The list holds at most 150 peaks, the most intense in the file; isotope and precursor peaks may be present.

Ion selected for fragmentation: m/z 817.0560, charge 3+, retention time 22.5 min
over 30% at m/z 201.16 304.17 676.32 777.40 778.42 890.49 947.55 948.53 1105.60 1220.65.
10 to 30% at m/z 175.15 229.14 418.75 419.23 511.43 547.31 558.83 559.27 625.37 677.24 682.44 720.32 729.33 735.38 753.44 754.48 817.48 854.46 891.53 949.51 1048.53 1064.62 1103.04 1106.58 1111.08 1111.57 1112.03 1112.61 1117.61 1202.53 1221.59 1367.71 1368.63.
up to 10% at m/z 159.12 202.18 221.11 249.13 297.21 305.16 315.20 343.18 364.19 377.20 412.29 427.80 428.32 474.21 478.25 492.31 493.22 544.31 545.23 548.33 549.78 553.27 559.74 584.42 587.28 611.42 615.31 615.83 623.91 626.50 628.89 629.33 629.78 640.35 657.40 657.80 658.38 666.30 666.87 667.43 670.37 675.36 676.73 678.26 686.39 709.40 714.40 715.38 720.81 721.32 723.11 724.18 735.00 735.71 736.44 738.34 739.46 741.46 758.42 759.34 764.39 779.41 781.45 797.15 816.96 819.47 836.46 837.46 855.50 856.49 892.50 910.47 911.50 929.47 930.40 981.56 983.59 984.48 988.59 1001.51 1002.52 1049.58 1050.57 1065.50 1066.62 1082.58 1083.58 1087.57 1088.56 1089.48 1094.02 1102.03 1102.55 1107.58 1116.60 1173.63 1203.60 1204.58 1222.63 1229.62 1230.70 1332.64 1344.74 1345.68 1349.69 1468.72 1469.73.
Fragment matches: y1 175.15, a2 201.16, b2 229.14, y2 304.17, y3 419.23, y4 547.31, y4 isotope 548.33, b12++ 615.31, b6 640.35, y5 676.32, b7 739.46, y6-H2O 759.34, y6 777.40, y6 isotope 778.42, b8-NH3 836.46, y7 890.49, y7 isotope 891.53, b9 910.47, b9 isotope 911.50, y8-H2O 929.47, y8-H2O isotope 930.40, y8 947.55, y8 isotope 948.53, b10 981.56, y9 1048.53, y9 isotope 1049.58, b11-H2O or b21-H2O++ 1064.62, b11 1082.58, b11 isotope 1083.58, y10-H2O 1087.57, y10-NH3 1088.56, y10-NH3 isotope 1089.48, y10 1105.60, y10 isotope 1106.58, y21++ 1111.08, y11-H2O 1202.53, y11-H2O isotope 1203.60, y11 1220.65, y11 isotope 1221.59, b12 1229.62, b13 1344.74, y12-H2O 1349.69, y12 1367.71, y12 isotope 1368.63, y13 1468.72, y13 isotope 1469.73
Ranking:
1. DIPAKDVNGATFDGTGLTEQDER	very strong, 99%
PTMs: none
Explained intensity: 56%
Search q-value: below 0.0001
From protein: 4Fe-4S ferredoxin iron-sulfur binding domain protein (Nmar_0239, A9A307)
Protein positions: 95-117

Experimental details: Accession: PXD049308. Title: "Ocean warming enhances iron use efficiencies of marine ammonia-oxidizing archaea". The sample was sourced from Nitrosopumilus maritimus SCM1. Conditions of this sample: strain: SCM1; material: whole cells; medium: trace metal clean medium with 1 mM ammonia. The proteins had been digested by trypsin. The measurements were made on Orbitrap Fusion. Fragment tolerance: 0.5 m/z.